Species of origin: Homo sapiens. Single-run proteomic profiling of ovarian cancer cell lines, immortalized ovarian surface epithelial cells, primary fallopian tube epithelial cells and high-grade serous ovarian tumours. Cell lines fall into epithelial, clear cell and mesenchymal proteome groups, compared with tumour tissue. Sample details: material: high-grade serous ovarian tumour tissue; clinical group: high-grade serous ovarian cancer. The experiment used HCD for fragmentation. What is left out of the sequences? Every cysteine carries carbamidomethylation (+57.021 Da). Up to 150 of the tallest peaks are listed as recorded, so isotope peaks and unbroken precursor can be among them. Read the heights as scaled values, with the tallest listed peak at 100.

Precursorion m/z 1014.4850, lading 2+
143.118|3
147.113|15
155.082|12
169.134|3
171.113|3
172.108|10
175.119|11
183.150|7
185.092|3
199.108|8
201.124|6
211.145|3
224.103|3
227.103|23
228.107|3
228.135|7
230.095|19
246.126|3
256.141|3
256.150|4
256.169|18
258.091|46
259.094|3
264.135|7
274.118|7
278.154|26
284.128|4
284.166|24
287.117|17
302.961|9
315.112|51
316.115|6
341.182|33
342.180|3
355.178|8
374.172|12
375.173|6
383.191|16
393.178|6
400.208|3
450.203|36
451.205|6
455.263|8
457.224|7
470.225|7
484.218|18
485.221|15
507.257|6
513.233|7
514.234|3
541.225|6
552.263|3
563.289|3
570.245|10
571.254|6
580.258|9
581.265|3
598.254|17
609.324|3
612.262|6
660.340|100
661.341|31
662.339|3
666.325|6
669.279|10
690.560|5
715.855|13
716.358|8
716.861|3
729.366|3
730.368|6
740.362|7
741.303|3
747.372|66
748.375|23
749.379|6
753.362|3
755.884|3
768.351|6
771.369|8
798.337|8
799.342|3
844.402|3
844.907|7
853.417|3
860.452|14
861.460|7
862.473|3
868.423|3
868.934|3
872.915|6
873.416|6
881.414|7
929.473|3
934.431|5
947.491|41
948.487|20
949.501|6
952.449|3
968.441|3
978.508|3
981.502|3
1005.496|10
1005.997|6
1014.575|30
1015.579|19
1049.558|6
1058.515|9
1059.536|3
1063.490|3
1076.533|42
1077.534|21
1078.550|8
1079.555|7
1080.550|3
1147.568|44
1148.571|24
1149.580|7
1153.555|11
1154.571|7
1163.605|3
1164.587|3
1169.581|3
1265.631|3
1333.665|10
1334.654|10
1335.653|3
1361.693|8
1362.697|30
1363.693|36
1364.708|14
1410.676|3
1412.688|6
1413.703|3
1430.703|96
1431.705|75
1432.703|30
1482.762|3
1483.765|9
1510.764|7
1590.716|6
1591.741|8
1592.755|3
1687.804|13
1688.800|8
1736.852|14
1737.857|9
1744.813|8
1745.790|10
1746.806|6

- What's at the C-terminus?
  Lysine, i.e. K.

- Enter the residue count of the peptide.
  The peptide is 19 residues long.

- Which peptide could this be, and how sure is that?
    (+42.01)-AGLGPCPWAESLSPIGDMK (99%)

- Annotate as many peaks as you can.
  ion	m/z
int(GL-CO)	143.12
y1	147.11
int(GP)	155.08
int(GL)	171.11
int(PI-CO)	183.15
int(SP)	185.09
int(SL)	201.12
int(PI)	211.15
int(GLG)	228.14
int(PC-CO)	230.10
a3	256.17
int(PC)	258.09
int(PC)+i	259.09
y2	278.15
b3	284.17
int(GPC)	315.11
int(GPC)+i	316.12
b4	341.18
int(PWA)	355.18
y3-H2O	375.17
int(PIGD)	383.19
y3	393.18
y4	450.20
y4+i	451.21
int(PWAE)	484.22
int(PIGDM)	514.23
int(PCPW)	541.23
y5	563.29
int(PWAES)	571.25
b6-H2O	580.26
b6-H2O+i	581.27
int(PCPWA)	612.26
y6	660.34
y6+i	661.34
y6+2i	662.34
y13(2+)	715.86
y13(2+)+i	716.36
y13(2+)+2i	716.86
y7-H2O	729.37
int(PCPWAE)	741.30
y7	747.37
y7+i	748.38
y7+2i	749.38
y15(2+)	844.40
y8	860.45
y8+i	861.46
y16(2+)	872.92
y16(2+)+i	873.42
b8	881.41
y9-H2O	929.47
b9-H2O	934.43
y9	947.49
y9+i	948.49
b9	952.45
parent-H2O(2+)	1005.50
parent-H2O(2+)+i	1006.00
y10-H2O	1058.52
y10	1076.53
y10+i	1077.53
y11	1147.57
y11+i	1148.57
y11+2i	1149.58
y12	1333.67
y13-H2O	1412.69
y13-H2O+i	1413.70
y13	1430.70
y13+i	1431.71
y13+2i	1432.70
y14	1590.72
y15	1687.80
y15+i	1688.80
y16	1744.81

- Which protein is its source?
  Transcription factor SOX-17 (SOX17, Q9H6I2), residues 25 to 43.

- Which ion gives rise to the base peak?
  You are looking at y6 at m/z 660.340, which corresponds to the last 6 residues (PIGDMK), charge 1+.

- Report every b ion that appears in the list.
  b3, b4, b8 and b9.

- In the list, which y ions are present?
  y1, y2, y3, y4, y5, y6, y7, y8, y9, y10, y11, y12, y13, y14, y15 and y16.